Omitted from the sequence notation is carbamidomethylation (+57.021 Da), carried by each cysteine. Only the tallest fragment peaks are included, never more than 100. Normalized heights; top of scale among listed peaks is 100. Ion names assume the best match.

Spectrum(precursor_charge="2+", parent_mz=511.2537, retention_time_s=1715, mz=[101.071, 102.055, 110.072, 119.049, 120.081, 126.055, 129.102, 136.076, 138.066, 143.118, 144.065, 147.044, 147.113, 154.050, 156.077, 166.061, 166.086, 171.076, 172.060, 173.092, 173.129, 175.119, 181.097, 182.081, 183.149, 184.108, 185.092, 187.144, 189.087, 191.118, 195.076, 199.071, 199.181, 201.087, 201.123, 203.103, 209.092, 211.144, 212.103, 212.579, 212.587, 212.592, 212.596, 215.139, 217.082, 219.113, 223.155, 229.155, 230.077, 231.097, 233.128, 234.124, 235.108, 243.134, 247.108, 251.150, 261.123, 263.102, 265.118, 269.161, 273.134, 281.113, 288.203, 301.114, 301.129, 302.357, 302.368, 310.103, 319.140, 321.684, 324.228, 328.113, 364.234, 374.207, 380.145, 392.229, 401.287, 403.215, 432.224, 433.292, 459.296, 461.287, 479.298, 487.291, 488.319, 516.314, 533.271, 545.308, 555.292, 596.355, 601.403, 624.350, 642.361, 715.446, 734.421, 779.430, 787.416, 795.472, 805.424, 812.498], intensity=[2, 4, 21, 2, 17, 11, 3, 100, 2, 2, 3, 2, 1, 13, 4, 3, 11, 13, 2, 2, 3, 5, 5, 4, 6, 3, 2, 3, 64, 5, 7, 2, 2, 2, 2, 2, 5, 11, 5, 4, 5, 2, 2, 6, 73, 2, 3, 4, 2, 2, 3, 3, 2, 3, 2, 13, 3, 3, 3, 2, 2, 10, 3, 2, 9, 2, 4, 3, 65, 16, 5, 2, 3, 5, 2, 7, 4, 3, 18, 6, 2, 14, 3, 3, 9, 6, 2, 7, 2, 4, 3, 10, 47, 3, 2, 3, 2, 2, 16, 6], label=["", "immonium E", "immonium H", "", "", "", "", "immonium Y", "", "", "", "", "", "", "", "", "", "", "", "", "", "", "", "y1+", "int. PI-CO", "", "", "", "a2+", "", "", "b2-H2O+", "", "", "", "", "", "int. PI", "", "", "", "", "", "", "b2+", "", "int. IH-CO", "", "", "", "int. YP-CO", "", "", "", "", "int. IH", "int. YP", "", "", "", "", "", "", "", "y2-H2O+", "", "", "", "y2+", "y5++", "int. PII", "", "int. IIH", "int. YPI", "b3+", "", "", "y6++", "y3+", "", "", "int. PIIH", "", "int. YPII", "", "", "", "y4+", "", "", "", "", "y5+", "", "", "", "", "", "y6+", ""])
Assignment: SEYPIIHY, 0.99
Formula: C49H68N10O14; Explained intensity: 64%; Bonds covered: 6 of 7; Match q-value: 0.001; Neutral mass: 1020.493 Da; Cleavage: one end was not made by the enzyme

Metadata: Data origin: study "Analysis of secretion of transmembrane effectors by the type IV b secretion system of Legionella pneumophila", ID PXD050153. Organism(s): Legionella pneumophila. Proteolytic enzyme: trypsin. The measurements used Q Exactive as the mass spectrometer and HCD for fragmentation.